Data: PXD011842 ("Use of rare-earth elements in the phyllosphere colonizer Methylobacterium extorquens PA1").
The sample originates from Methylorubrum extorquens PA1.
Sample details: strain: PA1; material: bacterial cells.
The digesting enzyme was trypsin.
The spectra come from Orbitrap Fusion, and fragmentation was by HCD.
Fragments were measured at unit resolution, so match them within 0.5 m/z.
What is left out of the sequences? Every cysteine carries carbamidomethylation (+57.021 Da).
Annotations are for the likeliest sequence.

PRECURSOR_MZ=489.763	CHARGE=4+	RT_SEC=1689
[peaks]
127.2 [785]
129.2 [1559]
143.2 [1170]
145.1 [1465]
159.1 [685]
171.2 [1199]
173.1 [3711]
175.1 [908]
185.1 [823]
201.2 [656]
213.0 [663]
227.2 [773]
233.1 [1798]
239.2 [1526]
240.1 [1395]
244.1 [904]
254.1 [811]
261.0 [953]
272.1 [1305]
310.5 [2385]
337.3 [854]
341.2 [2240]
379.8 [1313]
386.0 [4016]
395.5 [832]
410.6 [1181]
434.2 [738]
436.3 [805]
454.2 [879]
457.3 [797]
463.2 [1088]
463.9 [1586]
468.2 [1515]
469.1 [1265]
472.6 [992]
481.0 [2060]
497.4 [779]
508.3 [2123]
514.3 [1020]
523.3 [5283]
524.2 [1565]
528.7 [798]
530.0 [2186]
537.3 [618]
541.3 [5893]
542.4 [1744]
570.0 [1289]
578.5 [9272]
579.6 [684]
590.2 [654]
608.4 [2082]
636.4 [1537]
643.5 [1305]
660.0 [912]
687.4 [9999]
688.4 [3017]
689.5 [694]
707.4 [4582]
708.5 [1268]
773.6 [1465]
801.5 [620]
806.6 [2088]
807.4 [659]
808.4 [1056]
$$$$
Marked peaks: y1 +R 175.1 | y3++ +GL 173.1 | y6 +GTS 590.2 | y7 +P 687.4 | y9++ +QK 472.6 | y10++ +D 530.0 | y11++ +P 578.5 | y11+++ 386.0 | y12++ +Y 660.0 | b4 454.2 | b5 +S 541.3 | b7 +PY 801.5 | b15++ 806.6 | b2-NH3 239.2 | b4-H2O 436.3 | b5-H2O 523.3 | b5-H2O isotope 524.2 | b5 isotope 542.4 | y7 isotope 688.4
Assignment: RVPTSPYPDQKPGTSGLR
Conf.: high
Modified residues: none
Chemical formula: C85H138N26O27
Explained intensity: 50%
Backbone bonds with an ion: 10 of 17
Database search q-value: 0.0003
Neutral mass: 1955.023 Da